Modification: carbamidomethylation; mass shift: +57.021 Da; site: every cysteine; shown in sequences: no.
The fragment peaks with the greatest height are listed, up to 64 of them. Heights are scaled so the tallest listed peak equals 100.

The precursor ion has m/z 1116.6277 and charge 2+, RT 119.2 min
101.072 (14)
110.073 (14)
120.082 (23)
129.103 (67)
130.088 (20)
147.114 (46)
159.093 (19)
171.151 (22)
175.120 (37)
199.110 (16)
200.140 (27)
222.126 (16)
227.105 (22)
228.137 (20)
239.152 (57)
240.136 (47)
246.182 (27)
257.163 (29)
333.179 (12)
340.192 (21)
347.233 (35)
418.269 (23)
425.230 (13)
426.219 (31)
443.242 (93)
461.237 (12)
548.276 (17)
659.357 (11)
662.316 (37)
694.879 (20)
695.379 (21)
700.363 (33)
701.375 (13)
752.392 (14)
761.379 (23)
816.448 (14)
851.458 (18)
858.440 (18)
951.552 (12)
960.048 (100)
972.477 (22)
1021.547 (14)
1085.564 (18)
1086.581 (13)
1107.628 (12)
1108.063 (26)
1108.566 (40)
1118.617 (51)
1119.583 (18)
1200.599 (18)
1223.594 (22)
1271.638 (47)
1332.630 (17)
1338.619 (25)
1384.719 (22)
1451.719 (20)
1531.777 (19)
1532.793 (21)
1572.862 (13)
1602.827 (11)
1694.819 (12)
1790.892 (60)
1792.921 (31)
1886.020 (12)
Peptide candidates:
#1 VVDPTTFVRPIYAGNALATVK: 0.90
Modified residues: none
Formula: C103H166N26O29
Monoisotopic mass: 2231.2314 Da
Intensity explained: 24%
Bond coverage: 6 of 20
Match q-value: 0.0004
Neutral mass: 2231.241 Da
Order not fixed by the main ion series: V1-D3, P4-A16
Identified fragments: 147.114 y1 +K, 246.182 y2 +V, 347.233 y3 +T, 418.269 y4 +A, 960.048 y18^2, 851.458 b16^2, 1886.020 b18 +LA, 129.103 y1-H2O, 130.088 y1-NH3, 171.151 a2, 1107.628 parent-H2O^2, 120.082 F immonium
Probable second peptide in the scan: NISQTSAFIADINSAPAEIDR, 2+, precursor 1117.06. Ions: 175.120 y1, 228.137 b2, 700.363 y6, 858.440 y8, 972.477 y9, 1085.564 y10, 1200.599 y11, 1271.638 y12, 1384.719 y13, 1531.777 y14, 1602.827 y15

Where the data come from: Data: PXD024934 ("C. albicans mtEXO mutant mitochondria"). The sample derives from Candida albicans. Sample details: material: isolated mitochondria; extract: FASP trypsin digest. The peptides result from digestion with trypsin. Instrument used: LTQ Orbitrap Elite. Fragmentation used: HCD.